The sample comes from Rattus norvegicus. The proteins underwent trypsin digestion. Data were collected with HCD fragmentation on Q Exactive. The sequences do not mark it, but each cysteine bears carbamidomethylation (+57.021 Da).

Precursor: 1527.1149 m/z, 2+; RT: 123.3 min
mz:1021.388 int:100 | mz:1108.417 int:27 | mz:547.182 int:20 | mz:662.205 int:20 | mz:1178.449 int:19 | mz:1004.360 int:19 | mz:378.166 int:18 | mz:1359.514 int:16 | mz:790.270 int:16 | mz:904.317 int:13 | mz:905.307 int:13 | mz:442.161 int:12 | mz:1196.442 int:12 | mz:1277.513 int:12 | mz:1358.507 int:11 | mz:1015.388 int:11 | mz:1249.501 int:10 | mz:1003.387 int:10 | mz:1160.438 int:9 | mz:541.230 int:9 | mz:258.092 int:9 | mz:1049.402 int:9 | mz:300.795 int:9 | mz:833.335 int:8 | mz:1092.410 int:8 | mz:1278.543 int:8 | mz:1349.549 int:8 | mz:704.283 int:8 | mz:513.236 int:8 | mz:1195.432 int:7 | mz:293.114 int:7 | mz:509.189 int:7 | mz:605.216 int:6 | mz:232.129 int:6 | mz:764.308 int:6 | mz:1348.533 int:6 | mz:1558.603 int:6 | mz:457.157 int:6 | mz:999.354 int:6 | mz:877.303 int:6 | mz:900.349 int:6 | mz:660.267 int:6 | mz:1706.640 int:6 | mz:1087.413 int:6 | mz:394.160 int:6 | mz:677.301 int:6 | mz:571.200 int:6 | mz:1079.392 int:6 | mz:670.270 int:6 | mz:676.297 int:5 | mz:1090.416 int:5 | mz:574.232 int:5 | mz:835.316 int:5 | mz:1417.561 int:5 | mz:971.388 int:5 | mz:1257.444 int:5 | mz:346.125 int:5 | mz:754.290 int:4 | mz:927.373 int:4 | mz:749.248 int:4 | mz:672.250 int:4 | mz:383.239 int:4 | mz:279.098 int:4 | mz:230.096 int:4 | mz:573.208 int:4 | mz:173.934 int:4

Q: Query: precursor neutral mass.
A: The m/z less the proton mass (1.00728), all multiplied by 2, is 3052.215 Da.

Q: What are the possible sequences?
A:
- VYDYYETDEVAFAEYSSPCSSDDQNV 0.99

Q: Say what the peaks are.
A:
- int. PC-CO, 230.096
- y2, 232.129
- int. PC, 258.092
- int. YD, 279.098
- int. YE, 293.114
- int. ETD, 346.125
- b3, 378.166
- int. YET, 394.160
- int. YDY, 442.161
- int. YETD, 509.189
- a4, 513.236
- b4, 541.230
- int. PCSSD, 547.182
- int. DYYE, 571.200
- y5-NH3, 573.208
- int. PCSSDD, 662.205
- a5, 676.297
- b5, 704.283
- y7, 764.308
- b6, 833.335
- y9-H2O, 1003.387
- y9-NH3, 1004.360
- y9, 1021.388
- b8, 1049.402
- y10-H2O, 1090.416
- y10, 1108.417
- b9-H2O, 1160.438
- b9, 1178.449
- y11, 1195.432
- b10, 1277.513
- b11, 1348.533
- y12, 1358.507
- y12 M+1, 1359.514
- y14, 1558.603

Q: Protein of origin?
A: Alpha-1-inhibitor 3 (A1i3, P14046), residues 1452 to 1477 (not unique: other genes encoding it, 1).

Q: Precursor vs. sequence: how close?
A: Since the calculated m/z is 1527.1113, the error works out to +2.4 ppm.

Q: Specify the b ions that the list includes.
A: b3, b4, b5, b6, b8, b9, b10 and b11.

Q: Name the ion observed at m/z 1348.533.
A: The m/z 1348.533 peak is b11, meaning the first 11 residues (VYDYYETDEVA), charge 1+.